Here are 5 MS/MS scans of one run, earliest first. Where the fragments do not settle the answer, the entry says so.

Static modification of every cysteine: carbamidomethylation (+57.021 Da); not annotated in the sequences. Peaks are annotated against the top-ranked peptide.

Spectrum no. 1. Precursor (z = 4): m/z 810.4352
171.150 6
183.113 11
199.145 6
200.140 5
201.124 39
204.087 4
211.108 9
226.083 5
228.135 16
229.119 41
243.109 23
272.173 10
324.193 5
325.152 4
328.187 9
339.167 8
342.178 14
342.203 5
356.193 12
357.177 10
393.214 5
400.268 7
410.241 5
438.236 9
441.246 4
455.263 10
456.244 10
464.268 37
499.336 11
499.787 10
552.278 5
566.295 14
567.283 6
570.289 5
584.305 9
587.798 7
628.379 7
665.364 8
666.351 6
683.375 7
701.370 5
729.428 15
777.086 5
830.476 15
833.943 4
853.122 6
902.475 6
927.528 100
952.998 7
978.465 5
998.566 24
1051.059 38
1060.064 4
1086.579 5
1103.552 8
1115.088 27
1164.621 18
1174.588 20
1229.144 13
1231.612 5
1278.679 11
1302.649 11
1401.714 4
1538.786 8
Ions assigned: 171.15 = internal VV-CO; 199.15 = internal VV; 200.14 = internal IN-CO; 201.12 = a2; 211.11 = b2-H2O; 228.14 = internal IN; 229.12 = b2; 243.11 = internal NQ; 272.17 = y2; 324.19 = b3-H2O; 328.19 = internal VVE; 342.18 = internal NQV; 342.20 = b3; 356.19 = internal INQ; 357.18 = internal EVGA; 400.27 = y3; 438.24 = b4-H2O; 441.25 = internal NQVV; 455.26 = y8-H2O²⁺; 456.24 = b4; 464.27 = y8²⁺; 499.34 = y4; 499.79 = y9²⁺; 566.30 = b5-H2O; 567.28 = b5-NH3; 584.31 = b5; 628.38 = y5; 665.36 = b6-H2O; 666.35 = b6-NH3; 683.38 = b6; 729.43 = y6; 830.48 = y7; 833.94 = y16²⁺; 902.48 = y17²⁺; 927.53 = y8; 953.00 = y18²⁺; 998.57 = y9; 1051.06 = y20²⁺; 1086.58 = y21²⁺; 1115.09 = y22²⁺; 1164.62 = y23²⁺; 1229.14 = y24²⁺; 1278.68 = y25²⁺; 1538.79 = y15
Candidates:
* EVINQVVEVGAPVTHKGD[Dehydrated]ESGLAPTTEVKPR (prob. 55%)
* EVINQVVEVGAPVTHKGDES[Dehydrated]GLAPTTEVKPR (prob. 15%)
* EVINQVVEVGAPVTHKGDE[Dehydrated]SGLAPTTEVKPR (prob. 10%)
* none of these (prob. 20%)

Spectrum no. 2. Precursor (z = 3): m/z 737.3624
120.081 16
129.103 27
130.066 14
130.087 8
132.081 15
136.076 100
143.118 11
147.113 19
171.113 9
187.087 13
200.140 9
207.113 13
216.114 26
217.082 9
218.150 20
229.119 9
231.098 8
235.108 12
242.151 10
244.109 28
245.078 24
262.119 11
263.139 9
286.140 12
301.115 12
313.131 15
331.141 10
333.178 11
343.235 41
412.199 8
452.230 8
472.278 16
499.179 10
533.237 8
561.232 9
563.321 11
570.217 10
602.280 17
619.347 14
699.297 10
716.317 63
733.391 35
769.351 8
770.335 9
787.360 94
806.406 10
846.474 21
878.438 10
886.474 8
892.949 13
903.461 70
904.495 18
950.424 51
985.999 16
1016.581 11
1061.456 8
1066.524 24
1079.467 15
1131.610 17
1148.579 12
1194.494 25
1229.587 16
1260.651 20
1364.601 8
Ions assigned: 120.08 = immonium F; 129.10 = y1-H2O; 130.09 = y1-NH3; 136.08 = immonium Y; 143.12 = internal IG-CO; 147.11 = y1; 171.11 = internal IG; 200.14 = y2-H2O; 207.11 = internal YA-CO; 217.08 = internal TD; 218.15 = y2; 229.12 = internal LD; 231.10 = internal TE; 235.11 = internal YA; 245.08 = internal DE; 262.12 = internal FN; 286.14 = internal GLD; 333.18 = y3; 472.28 = b4; 602.28 = y6; 619.35 = b5; 699.30 = y7-NH3; 716.32 = y7; 733.39 = b6; 769.35 = y8-H2O; 770.34 = y8-NH3; 787.36 = y8; 846.47 = b7; 886.47 = b8-NH3; 950.42 = y9; 1016.58 = b9; 1061.46 = y10-H2O; 1079.47 = y10; 1131.61 = b10; 1194.49 = y11; 1260.65 = b11; 1364.60 = y13
Candidates:
* KTEIFNIGLDEYAND[Dehydrated]ATDAK (prob. 65%)
* KTEIFNIGLDEYANDAT[Dehydrated]DAK (prob. 20%)
* none of these (prob. 15%)

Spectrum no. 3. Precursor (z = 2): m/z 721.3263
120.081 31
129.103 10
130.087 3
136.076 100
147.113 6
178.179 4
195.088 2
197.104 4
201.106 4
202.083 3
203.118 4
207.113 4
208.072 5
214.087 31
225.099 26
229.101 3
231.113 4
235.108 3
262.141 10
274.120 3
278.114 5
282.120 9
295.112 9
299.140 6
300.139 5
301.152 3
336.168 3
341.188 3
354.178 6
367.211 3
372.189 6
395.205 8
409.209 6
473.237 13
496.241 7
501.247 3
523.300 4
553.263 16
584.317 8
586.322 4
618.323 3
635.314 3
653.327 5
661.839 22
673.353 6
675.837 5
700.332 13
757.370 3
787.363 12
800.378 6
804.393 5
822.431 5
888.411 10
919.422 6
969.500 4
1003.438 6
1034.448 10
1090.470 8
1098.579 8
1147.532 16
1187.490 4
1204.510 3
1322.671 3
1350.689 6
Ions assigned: 120.08 = immonium F; 129.10 = y1-H2O; 130.09 = y1-NH3; 147.11 = y1; 231.11 = b2-CH4SO; 295.11 = b2; 301.15 = y3; 354.18 = y4-H2O; 372.19 = y4; 473.24 = y5; 586.32 = y6; 673.35 = y7; 787.36 = y8-NH3; 804.39 = y8; 919.42 = y9; 1034.45 = y10; 1147.53 = y11
Candidates:
* FM[Oxidation]LDDMSITAN[Ammonia-loss]GK (prob. 70%)
* none of these (prob. 30%)

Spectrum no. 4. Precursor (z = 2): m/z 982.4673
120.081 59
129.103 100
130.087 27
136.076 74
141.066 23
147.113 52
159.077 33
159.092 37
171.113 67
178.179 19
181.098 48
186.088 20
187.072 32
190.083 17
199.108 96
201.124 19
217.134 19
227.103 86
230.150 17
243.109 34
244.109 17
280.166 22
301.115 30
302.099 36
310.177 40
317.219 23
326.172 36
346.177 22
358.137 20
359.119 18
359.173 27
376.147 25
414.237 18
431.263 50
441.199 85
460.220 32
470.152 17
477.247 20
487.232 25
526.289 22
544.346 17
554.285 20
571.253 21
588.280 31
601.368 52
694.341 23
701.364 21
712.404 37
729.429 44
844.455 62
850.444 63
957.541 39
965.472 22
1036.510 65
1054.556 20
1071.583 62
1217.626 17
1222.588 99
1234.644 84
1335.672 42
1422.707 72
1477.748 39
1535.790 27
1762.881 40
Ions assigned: 129.10 = y1-H2O; 130.09 = y1-NH3; 136.08 = immonium Y; 147.11 = y1; 159.08 = a2; 159.09 = immonium W; 187.07 = b2; 243.11 = internal GQG; 301.12 = internal DGQ; 302.10 = b3; 317.22 = y3; 358.14 = internal DGQG; 359.12 = b4; 414.24 = y4-NH3; 431.26 = y4; 470.15 = b5-NH3; 544.35 = y5; 601.37 = y6; 712.40 = y7-NH3; 729.43 = y7; 844.46 = y8; 957.54 = y9; 1054.56 = y10-NH3; 1071.58 = y10; 1217.63 = y11-NH3; 1234.64 = y11; 1477.75 = y13
Candidates:
* N[Deamidated]ADGQGWYNLDQGLNGIK (prob. 70%)
* NADGQ[Deamidated]GWYNLDQGLNGIK (prob. 25%)

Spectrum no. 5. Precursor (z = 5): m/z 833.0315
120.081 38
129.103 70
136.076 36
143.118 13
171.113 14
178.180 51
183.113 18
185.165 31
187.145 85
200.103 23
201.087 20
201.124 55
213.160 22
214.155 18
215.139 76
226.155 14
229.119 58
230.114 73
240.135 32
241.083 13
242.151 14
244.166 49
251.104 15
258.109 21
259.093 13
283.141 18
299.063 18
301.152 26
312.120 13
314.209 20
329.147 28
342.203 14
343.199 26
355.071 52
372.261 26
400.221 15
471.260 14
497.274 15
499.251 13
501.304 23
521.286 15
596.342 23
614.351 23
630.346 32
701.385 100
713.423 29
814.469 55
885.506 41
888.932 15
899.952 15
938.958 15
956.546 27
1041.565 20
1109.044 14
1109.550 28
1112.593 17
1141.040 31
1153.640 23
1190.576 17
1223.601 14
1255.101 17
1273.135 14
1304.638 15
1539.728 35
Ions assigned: 129.10 = y1-H2O; 143.12 = internal VA-CO; 171.11 = internal VA; 183.11 = internal VT-H2O; 185.17 = internal LV-CO; 187.15 = a2; 200.10 = internal AQ; 201.09 = internal EA; 201.12 = internal VT; 213.16 = internal LV; 215.14 = b2; 226.16 = y2-H2O; 229.12 = internal VE; 230.11 = internal TQ; 241.08 = internal EE-H2O; 242.15 = y4-H2O²⁺; 244.17 = y2; 258.11 = internal QE; 259.09 = internal EE; 283.14 = internal VNS-H2O; 301.15 = internal VNS; 314.21 = b3; 329.15 = internal AQE; 342.20 = internal IVE; 343.20 = internal TQI; 372.26 = y3; 400.22 = internal VNSV; 497.27 = b5-H2O; 501.30 = y4; 596.34 = b6-H2O; 614.35 = b6; 630.35 = y5; 701.39 = y6; 713.42 = b7; 814.47 = y7; 885.51 = y8; 938.96 = y18²⁺; 956.55 = y9; 1041.57 = b10; 1109.04 = y22-CH4SO²⁺; 1109.55 = y22-CH4SO²⁺ M+1; 1112.59 = b11; 1141.04 = y22²⁺; 1190.58 = y23²⁺; 1255.10 = y24²⁺; 1304.64 = y25²⁺; 1539.73 = y15
Candidates:
* TLVNSVVAQEAVTQIVEVGTM[Oxidation]VTHVGDEN[Ammonia-loss]GQAAIAEEKPK (prob. 40%)
* TLVNSVVAQEAVTQIVEVGTM[Oxidation]VTHVGDENGQ[Ammonia-loss]AAIAEEKPK (prob. 25%)
* none of these (prob. 35%)

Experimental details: Digested with trypsin. These are HCD spectra acquired on Orbitrap Fusion Lumos.